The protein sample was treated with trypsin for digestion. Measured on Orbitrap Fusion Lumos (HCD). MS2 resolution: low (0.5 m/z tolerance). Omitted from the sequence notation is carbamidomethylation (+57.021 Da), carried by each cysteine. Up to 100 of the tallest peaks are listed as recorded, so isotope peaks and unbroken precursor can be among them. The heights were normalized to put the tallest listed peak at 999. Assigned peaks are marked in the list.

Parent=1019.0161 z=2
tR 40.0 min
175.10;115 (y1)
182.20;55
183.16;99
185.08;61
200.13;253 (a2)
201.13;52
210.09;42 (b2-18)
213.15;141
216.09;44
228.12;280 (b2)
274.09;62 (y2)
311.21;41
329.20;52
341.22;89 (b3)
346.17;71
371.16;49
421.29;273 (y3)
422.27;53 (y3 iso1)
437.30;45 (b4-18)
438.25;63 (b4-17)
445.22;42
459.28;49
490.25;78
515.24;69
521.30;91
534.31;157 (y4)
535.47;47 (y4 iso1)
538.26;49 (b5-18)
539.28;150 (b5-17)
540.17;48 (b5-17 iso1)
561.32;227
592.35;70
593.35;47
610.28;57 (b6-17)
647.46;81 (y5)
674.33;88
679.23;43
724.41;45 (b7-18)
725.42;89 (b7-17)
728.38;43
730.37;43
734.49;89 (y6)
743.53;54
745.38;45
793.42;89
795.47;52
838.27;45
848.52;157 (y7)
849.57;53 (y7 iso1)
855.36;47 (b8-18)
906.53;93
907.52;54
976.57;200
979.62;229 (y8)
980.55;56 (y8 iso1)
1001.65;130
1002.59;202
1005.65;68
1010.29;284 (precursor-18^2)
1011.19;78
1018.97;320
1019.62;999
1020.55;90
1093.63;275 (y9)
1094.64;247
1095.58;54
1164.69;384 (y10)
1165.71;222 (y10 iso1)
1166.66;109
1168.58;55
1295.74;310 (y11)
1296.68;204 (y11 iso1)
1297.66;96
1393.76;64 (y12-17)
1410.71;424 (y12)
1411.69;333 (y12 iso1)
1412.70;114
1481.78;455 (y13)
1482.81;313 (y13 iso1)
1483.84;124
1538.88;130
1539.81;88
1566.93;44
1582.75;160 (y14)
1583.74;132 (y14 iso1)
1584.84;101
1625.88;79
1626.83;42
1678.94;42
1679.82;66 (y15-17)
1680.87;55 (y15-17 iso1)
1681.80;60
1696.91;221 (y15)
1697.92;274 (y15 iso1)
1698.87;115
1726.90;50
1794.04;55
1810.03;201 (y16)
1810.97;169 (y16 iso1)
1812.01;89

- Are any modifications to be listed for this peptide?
  None to report.

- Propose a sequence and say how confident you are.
  QVLNTADMANMNSIIFVR [high, 99%]

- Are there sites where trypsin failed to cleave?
  Missed cleavages: none.